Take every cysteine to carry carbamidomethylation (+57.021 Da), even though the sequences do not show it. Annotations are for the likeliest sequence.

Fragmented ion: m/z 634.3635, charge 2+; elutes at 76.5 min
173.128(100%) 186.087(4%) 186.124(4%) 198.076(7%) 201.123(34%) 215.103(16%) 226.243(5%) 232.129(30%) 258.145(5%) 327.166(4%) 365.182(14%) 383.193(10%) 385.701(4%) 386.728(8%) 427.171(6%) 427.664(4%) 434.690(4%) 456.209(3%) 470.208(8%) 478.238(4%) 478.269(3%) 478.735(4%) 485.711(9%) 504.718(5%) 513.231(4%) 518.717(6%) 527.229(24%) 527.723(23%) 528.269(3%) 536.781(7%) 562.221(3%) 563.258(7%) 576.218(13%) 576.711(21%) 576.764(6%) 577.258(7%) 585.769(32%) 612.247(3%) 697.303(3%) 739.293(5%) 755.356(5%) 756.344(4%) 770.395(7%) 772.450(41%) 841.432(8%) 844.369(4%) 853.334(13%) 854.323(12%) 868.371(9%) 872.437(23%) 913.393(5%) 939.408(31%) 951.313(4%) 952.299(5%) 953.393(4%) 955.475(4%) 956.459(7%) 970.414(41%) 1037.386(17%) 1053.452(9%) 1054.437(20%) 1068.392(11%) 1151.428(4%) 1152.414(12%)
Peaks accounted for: y7 = 772.450 | y7(2+) = 386.728 | b4 = 383.193 | b4-H2O = 365.182 | b5-H2O = 478.269
Assignment: [-17.0265]-QAVTIPVMAKAR
Reliability: low, 60%
Not ruled out: none found
Precursor neutral mass: 1266.712 Da

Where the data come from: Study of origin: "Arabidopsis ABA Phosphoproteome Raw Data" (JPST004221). Sample origin: Arabidopsis thaliana. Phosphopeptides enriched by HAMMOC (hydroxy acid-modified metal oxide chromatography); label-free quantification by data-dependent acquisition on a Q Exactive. The sample: strain: Col-0; genotype: wild type; material: root; treatment: abscisic acid (ABA); dose: 50 µM; time: 0 min; extract: phosphopeptide enrichment (HAMMOC). Enzyme: trypsin. Instrument: Q Exactive, HCD.